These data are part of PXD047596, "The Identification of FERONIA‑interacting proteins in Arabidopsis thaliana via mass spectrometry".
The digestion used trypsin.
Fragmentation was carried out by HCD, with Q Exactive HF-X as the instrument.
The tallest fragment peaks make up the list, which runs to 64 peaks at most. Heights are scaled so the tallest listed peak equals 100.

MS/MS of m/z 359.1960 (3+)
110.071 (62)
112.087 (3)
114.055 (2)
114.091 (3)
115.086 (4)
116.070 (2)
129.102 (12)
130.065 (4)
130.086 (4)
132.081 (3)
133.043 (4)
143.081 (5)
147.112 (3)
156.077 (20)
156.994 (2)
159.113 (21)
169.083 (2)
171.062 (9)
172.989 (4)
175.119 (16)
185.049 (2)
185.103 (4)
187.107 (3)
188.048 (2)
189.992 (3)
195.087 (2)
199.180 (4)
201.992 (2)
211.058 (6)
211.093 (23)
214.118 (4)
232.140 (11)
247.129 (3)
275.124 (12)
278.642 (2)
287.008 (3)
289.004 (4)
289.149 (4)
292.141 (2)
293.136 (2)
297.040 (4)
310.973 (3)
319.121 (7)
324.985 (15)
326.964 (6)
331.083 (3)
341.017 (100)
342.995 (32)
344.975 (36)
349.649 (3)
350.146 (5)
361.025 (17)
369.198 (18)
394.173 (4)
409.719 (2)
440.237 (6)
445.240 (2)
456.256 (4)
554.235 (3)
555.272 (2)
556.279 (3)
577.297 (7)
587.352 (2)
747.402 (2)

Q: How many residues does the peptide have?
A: Peptide length = 10 residues.

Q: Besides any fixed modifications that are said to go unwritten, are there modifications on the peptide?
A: No modification to report.

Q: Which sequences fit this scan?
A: {"SVAAAVHHQR": 0.98}

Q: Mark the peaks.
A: imm(H) at 110.071, a2 at 159.113, y1 at 175.119, y4 at 577.297, y3 at 440.237, y4 2+ at 289.149, int(AAA) at 214.118, imm(R-NH3) at 112.087, b2 at 187.107, y8 2+ at 445.240, y7 2+ at 409.719, y6 at 747.402

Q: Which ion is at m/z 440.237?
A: m/z 440.237 is assigned as y3, that is, the last 3 residues (HQR), charge 1+.

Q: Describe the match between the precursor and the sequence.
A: Compared with the calculated m/z (359.1967), the error amounts to -2.0 ppm.

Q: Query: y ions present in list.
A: y1, y3, y4, y6, y7 and y8.

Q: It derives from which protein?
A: Kinesin-like protein KIN-13B (KIN13B, Q940Y8), residues 7 to 16 (shared; other genes: 1).